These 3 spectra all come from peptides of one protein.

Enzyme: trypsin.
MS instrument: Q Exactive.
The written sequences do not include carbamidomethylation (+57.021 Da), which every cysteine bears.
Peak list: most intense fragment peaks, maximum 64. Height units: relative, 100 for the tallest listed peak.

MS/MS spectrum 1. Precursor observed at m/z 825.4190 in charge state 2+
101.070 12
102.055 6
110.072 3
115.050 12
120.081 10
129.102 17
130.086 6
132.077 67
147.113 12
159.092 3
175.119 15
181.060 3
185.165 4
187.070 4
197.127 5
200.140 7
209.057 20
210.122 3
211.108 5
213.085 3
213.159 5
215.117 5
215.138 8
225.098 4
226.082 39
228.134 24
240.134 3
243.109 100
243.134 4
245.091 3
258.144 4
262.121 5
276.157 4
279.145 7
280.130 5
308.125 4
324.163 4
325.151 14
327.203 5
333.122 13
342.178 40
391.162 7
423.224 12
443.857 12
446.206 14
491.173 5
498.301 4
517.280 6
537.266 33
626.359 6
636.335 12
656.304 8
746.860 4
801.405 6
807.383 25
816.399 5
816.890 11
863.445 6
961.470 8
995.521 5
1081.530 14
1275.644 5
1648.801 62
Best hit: NQVQVSMNLVNFEK, near certain
Interpreted peaks:
  101.070 imm(Q)
  102.055 imm(E)
  120.081 imm(F)
  129.102 y1-H2O
  130.086 y1-NH3
  147.113 y1
  185.165 int(LV-CO)
  200.140 int(QV-CO)
  213.159 int(LV)
  215.117 a2
  225.098 b2-H2O
  226.082 b2-NH3
  228.134 int(QV)
  243.109 b2
  258.144 y2-H2O
  262.121 int(NF)
  276.157 y2
  324.163 b3-H2O
  325.151 b3-NH3
  327.203 int(VQV)
  333.122 int(SMN)
  342.178 b3
  391.162 int(NFE)
  423.224 y3
  446.206 int(QVSM)
  537.266 y4
  636.335 y5
  1081.530 y9

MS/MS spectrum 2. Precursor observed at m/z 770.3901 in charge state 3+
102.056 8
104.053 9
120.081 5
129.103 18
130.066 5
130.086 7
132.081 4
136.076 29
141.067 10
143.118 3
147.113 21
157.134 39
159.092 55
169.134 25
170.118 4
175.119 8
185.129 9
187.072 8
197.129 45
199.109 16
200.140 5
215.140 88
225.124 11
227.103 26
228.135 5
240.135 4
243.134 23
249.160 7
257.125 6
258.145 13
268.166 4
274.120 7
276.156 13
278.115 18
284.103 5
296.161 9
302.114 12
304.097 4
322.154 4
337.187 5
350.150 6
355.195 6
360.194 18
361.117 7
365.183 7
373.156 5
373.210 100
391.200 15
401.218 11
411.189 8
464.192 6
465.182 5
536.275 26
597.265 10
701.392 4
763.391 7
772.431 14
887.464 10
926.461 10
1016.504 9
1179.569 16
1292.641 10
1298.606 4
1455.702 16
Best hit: AIGDMGIPVYLYEDAATKPER, near certain
Interpreted peaks:
  102.056 imm(E)
  104.053 imm(M)
  136.076 imm(Y)
  157.134 a2
  175.119 y1
  185.129 b2
  268.166 int(GIP)
  304.097 int(GDM)
  337.187 int(KPE-H2O)
  355.195 int(KPE)
  360.194 int(PVY)
  361.117 int(GDMG)
  401.218 y3
  701.392 y6
  772.431 y7
  887.464 y8
  1016.504 y9
  1179.569 y10
  1292.641 y11
  1455.702 y12
Probable second peptide in the scan: ELADWYNLYPEK, 2+, precursor 770.87. Ions: y1 147.113, b2 243.134, y2 276.156, y3 373.210, y4 536.275, y7 926.461, y10 1298.606

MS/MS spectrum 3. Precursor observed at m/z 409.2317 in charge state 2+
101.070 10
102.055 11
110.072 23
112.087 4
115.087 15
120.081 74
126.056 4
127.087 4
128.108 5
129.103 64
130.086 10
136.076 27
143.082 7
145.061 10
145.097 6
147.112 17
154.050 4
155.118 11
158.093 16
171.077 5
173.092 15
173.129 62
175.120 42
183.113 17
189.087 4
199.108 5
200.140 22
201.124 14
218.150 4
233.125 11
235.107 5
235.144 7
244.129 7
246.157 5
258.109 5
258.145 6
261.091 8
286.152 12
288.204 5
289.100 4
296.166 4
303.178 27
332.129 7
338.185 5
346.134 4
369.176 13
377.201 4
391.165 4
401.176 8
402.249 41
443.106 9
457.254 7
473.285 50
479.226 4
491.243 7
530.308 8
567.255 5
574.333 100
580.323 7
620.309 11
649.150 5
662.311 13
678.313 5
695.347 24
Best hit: SGVTAVGAR, near certain
Interpreted peaks:
  112.087 imm(R-NH3)
  145.061 b2
  158.093 y1-NH3
  175.120 y1
  244.129 b3
  246.157 y2
  258.145 int(GVT)
  286.152 y3-NH3
  303.178 y3
  402.249 y4
  473.285 y5
  574.333 y6

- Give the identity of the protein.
  glutamate formimidoyltransferase (ftcD, A0A0B7GVZ6, Treponema phagedenis).

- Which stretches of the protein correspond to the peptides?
  AIGDMGIPVYLYEDAATKPER (113-133), SGVTAVGAR (169-177), NQVQVSMNLVNFEK (223-236).

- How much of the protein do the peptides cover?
  In residues: 44 of 297, or 15%.